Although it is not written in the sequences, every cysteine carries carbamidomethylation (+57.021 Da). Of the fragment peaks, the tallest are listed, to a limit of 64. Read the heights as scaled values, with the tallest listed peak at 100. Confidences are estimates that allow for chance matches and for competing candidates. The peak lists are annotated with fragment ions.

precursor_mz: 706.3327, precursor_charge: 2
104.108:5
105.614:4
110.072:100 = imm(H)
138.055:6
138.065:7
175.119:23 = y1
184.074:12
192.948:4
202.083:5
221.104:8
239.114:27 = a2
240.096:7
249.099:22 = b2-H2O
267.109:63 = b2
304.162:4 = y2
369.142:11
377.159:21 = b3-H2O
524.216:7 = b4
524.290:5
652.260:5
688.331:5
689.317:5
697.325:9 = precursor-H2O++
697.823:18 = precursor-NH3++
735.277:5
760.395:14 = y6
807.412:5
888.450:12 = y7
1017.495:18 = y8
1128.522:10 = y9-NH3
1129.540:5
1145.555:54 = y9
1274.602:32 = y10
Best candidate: HEQEQSQQLER
Probability correct: 0.99
Modifications: none
Calculated mass: 1410.6488 Da
Mass error: +1.5 ppm
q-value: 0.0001
Residues whose order the peaks leave open: S6-L9

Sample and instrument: Proteins were cut into peptides with trypsin. MS/MS fragmentation: HCD.